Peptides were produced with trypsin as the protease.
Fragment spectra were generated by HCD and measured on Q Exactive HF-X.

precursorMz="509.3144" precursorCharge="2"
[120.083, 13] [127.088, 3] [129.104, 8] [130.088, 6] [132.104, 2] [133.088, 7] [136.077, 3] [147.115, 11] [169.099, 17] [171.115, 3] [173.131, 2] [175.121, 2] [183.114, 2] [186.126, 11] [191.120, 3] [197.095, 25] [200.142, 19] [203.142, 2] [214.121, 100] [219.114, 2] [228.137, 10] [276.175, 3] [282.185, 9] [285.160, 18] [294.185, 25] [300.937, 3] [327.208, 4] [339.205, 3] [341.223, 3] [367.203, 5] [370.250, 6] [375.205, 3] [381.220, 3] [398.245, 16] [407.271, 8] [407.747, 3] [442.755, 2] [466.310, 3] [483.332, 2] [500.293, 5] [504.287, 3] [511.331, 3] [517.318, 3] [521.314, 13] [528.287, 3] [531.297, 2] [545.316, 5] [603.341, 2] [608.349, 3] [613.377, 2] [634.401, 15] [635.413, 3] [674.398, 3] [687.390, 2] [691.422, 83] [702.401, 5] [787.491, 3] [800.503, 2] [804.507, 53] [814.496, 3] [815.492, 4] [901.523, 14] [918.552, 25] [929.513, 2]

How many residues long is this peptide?
Number of residues: 9.

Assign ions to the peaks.
214.121: b2
691.422: y6
804.507: y7
294.185: y2
918.552: y8
197.095: b2-17
200.142: internal NI-28
285.160: internal NIG
398.245: internal NIGL
634.401: y5
901.523: y8-17
521.314: y4
120.083: immonium F
186.126: a2
147.115: y1
228.137: internal NI
407.271: y3
129.104: y1-18
130.088: y1-17
367.203: b4-17
327.208: b3
504.287: y4-17
375.205: internal NLF
341.223: internal LNL
276.175: y2-18
674.398: y6-17
171.115: internal IG

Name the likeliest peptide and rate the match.
VNIGLNLFK
Certainty: 99%

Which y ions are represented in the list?
y1, y2, y3, y4, y5, y6, y7 and y8.

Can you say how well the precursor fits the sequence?
The calculated value is m/z 509.3082, and the resulting error is +12.2 ppm.

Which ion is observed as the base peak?
It is b2 at m/z 214.121: the first 2 residues (VN), charge 1+.